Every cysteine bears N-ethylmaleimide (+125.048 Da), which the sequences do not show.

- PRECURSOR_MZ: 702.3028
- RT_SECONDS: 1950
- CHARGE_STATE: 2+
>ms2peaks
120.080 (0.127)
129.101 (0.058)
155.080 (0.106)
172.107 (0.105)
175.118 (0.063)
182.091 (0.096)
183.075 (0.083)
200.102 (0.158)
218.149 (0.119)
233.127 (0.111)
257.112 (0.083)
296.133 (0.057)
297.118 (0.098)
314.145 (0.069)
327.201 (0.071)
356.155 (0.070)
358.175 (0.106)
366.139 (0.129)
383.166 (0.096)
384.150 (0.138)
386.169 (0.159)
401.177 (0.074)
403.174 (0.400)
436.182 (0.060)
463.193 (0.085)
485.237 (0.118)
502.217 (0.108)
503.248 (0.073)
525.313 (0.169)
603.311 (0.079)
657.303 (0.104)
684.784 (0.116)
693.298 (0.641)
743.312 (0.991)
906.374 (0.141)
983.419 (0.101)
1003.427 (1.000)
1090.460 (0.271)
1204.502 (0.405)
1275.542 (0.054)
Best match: QANSPYPQDCR - secure
Molecular formula: C58H86N18O21S | Calculated mass: 1402.5936 Da | Backbone bonds with an ion: 8 of 10 | Residues the ladder does not order: P7-D9
Ion assignments:
172.107 → a2
175.118 → y1
182.091 → b2-18
183.075 → b2-17
200.102 → b2
296.133 → b3-18
297.118 → b3-17
314.145 → b3
358.175 → int. PYP
383.166 → b4-18
384.150 → b4-17
401.177 → b4
403.174 → y2
502.217 → y7^2+
693.298 → precursor-18^2+
743.312 → y5
906.374 → y6
983.419 → b9-18
1003.427 → y7
1090.460 → y8
1204.502 → y9
1275.542 → y10

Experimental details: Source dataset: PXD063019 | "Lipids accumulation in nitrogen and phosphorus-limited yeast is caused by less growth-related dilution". Species listed for the study: Yarrowia lipolytica and Rhodotorula toruloides. The sample: strain: IFO0880; material: cells; method: label-free data-dependent acquisition, Orbitrap Fusion Lumos. Cleaved with trypsin. Peptides were fragmented with HCD.